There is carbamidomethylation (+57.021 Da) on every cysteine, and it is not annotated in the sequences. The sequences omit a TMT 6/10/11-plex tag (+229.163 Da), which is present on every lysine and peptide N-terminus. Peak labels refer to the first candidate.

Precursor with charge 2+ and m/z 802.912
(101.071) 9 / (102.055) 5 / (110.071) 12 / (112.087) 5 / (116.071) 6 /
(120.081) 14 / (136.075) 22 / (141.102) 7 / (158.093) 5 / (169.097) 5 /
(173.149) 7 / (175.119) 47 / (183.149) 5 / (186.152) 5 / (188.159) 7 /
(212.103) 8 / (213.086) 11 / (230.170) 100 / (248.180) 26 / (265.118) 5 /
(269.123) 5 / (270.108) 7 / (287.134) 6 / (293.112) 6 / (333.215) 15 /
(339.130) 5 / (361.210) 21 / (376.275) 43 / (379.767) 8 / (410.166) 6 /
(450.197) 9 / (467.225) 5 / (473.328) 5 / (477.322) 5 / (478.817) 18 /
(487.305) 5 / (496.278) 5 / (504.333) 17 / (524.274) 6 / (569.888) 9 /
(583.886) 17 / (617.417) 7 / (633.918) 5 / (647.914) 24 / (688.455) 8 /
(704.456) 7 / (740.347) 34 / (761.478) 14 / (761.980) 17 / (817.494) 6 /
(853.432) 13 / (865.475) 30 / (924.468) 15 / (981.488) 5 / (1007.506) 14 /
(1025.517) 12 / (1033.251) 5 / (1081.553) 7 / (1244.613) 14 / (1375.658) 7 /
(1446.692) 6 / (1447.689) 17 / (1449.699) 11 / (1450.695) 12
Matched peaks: 175.12 is y(1) +R, 467.23 is y(3) +YE, 865.48 is y(7), 1081.55 is y(9) +TD, 1244.61 is y(10) +Y, 361.21 is b(1) +M, 524.27 is b(2) +Y, 740.35 is b(4) +TD, 853.43 is b(5) +L, 924.47 is b(6) +A, 1025.52 is b(7) +T, 158.09 is y(1)-NH3, 287.13 is y(2)-NH3, 450.20 is y(3)-NH3, 1007.51 is b(7)-H2O, 333.22 is a(1), 496.28 is a(2), 102.06 is immonium E, 112.09 is immonium R-NH3, 136.08 is immonium Y, 230.17 is cleaved tag
Candidates, best first:
1. MYTDLATIYER, 99%
Mods: only the fixed ones
Chemical formula: C69[13C]4H114N15[15N]O22S
Calculated mass: 1603.8119 Da
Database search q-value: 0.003
Cleavage: one end was not made by the enzyme
Order taken from the database: T3-D4, Y9-E10

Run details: Sample origin: Mus musculus. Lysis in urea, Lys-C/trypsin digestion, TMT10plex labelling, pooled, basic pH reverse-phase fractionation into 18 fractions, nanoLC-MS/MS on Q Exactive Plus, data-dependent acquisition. Sample conditions: material: primary lung fibroblasts; tmt channels: control, hypoosmotic, hyperosmotic, low temperature, high temperature (duplicates) mixed in one run. Protein digestion was performed with trypsin. The fragments were produced by HCD.